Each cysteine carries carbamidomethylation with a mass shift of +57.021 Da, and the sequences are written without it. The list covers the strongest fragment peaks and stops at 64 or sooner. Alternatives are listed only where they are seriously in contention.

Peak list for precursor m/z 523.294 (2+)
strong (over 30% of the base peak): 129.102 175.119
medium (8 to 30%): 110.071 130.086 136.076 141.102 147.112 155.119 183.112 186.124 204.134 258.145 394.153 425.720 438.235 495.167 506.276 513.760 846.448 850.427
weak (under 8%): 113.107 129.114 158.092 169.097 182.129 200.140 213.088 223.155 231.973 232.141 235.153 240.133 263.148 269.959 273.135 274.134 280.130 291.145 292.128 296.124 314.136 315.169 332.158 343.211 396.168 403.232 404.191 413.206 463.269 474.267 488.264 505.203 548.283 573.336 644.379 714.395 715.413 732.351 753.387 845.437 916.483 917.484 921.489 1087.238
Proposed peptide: KAMAAVAAQGK
Reliability: secure
Molecular formula: C44H80N14O13S
Monoisotopic mass: 1044.5750 Da
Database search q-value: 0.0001
Taxon: Bombyx mori
Residues whose order the peaks leave open: none
What each peak is: {"147.112": "y1", "204.134": "y2", "403.232": "y4", "474.267": "y5", "573.336": "y6", "644.379": "y7", "715.413": "y8", "846.448": "y9", "917.484": "y10", "200.140": "b2", "714.395": "b8", "129.102": "y1-H2O", "130.086": "y1-NH3", "186.124": "y2-H2O", "315.169": "y3-NH3", "182.129": "b2-H2O", "183.112": "b2-NH3"}

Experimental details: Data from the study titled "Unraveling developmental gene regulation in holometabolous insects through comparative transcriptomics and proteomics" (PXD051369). Biological source: Bombyx mori. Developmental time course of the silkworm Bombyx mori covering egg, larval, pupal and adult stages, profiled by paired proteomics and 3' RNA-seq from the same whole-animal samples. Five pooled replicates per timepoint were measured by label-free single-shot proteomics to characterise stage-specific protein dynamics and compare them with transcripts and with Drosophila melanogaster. Recorded for this sample: material: whole animal; time: egg, freshly laid (white); stage: egg. Protease for the digest: trypsin. Acquisition details: instrument Orbitrap Exploris 480, fragmentation HCD.